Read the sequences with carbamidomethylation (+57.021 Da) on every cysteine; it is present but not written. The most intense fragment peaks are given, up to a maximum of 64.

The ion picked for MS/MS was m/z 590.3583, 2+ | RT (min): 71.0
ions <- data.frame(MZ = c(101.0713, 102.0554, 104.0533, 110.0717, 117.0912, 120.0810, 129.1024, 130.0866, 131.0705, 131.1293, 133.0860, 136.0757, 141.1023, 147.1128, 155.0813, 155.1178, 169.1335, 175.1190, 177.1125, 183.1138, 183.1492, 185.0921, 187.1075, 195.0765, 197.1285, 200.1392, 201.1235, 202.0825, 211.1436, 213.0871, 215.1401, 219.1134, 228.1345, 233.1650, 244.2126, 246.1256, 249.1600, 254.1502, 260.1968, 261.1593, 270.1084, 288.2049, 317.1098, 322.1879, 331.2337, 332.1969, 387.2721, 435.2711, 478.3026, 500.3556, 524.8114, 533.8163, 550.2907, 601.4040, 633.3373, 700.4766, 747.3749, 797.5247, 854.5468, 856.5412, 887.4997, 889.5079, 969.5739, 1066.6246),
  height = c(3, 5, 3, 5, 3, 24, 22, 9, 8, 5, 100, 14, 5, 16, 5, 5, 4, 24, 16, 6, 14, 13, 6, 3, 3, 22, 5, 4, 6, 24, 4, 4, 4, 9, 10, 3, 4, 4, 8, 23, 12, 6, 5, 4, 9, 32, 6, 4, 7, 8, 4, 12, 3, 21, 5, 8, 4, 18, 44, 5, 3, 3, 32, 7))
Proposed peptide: LPDGPVTIVIR
Estimated confidence: firm, 99%
Modified residues: none
Elemental formula: C54H94N14O15
Calculated monoisotopic mass: 1178.7023 Da
Precursor error: -0.2 ppm
Explained intensity: 31%
Protein's organism: Homo sapiens
Marked peaks:
mz,ion
175.1190,y1
183.1492,a2
211.1436,b2
254.1502,internal GPV
270.1084,internal PDG
288.2049,y2
387.2721,y3
500.3556,y4
524.8114,y10-H2O^2
533.8163,y10^2
601.4040,y5
700.4766,y6
797.5247,y7
854.5468,y8
969.5739,y9
1066.6246,y10

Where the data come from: The sample derives from Homo sapiens. Fragmentation was done with HCD.